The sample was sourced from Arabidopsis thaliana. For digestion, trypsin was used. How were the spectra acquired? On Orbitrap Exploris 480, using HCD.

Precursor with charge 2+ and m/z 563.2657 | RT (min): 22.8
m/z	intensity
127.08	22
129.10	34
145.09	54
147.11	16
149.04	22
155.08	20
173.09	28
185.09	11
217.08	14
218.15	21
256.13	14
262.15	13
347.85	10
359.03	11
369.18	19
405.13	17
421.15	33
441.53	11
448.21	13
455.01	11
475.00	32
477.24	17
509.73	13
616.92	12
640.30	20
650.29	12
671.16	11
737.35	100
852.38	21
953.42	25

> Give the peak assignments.
y1 +K at 147.11, y2 +A at 218.15, y4 +C(+57.02)V at 477.24, y5 +Y at 640.30, y6 +P at 737.35, y6^2 at 369.18, y7 +D at 852.38, y8 +T at 953.42, b2 +AT at 173.09, y1-H2O at 129.10, b2-H2O at 155.08, b3-H2O at 256.13, a2 at 145.09, int(TD) at 217.08, int(PYC(+57.02)) at 421.15

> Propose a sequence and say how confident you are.
ATTDPYC(+57.02)VAK (confident, 99%)

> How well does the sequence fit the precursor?
Error -0.3 ppm vs. calculated m/z 563.2659.

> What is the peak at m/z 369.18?
The ion observed at m/z 369.18 is y6^2. It represents the last 6 residues (PYCVAK), charge 2+.

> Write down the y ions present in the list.
y1, y2, y4, y5, y6, y7 and y8.

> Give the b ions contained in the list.
b2.